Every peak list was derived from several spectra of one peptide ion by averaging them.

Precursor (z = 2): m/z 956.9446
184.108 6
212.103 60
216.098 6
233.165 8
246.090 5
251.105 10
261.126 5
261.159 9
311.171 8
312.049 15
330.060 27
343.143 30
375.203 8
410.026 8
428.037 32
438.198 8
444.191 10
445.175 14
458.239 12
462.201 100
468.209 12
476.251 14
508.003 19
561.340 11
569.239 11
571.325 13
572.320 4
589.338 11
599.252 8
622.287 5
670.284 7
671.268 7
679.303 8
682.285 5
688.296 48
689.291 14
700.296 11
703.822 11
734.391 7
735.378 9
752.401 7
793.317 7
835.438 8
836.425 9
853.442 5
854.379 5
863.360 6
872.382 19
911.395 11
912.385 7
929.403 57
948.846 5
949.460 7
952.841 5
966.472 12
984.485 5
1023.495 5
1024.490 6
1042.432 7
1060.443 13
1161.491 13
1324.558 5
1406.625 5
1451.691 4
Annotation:
251.11  y2+ +MT
462.20  y4+ +PN
688.30  y6+ +PE
872.38  y8+ +PS
929.40  y9+ +G
1060.44  y10+ +M
1161.49  y11+ +T
1324.56  y12+ +Y
261.16  b2+ +FL
375.20  b3+ +N
476.25  b4+ +T
589.34  b5+ +L
752.40  b6+ +Y
853.44  b7+ +T
984.49  b8+ +M
1451.69  b13+
444.19  y4-H2O+
445.18  y4-NH3+
670.28  y6-H2O+
671.27  y6-NH3+
854.38  y8-H2O+
911.40  y9-H2O+
1042.43  y10-H2O+
458.24  b4-H2O+
571.33  b5-H2O+
734.39  b6-H2O+
735.38  b6-NH3+
835.44  b7-H2O+
836.43  b7-NH3+
966.47  b8-H2O+
1023.50  b9-H2O+
1024.49  b9-NH3+
233.17  a2+
561.34  a5+
184.11  int(PN-CO)
212.10  int(PN)
216.10  int(NT)
246.09  int(NM)
343.14  int(PNM)
438.20  int(PEPN)
569.24  int(PEPNM)
622.29  int(PSPEPN)
572.32  b5-H2O+ isotope
689.29  y6+ isotope
912.39  y9-H2O+ isotope
Rank 1: FLNTLYTMGPSPEPNMT
Confidence in the match: confident, 99%
Modifications: none
Monoisotopic mass: 1911.8747 Da
Intensity explained: 76%
Cleavages seen: 11 of 16
Order taken from the database: F1-L2, P10-S11, P12-E13, P14-N15, M16-T17

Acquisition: Derived from Escherichia coli. The fragments were produced by HCD.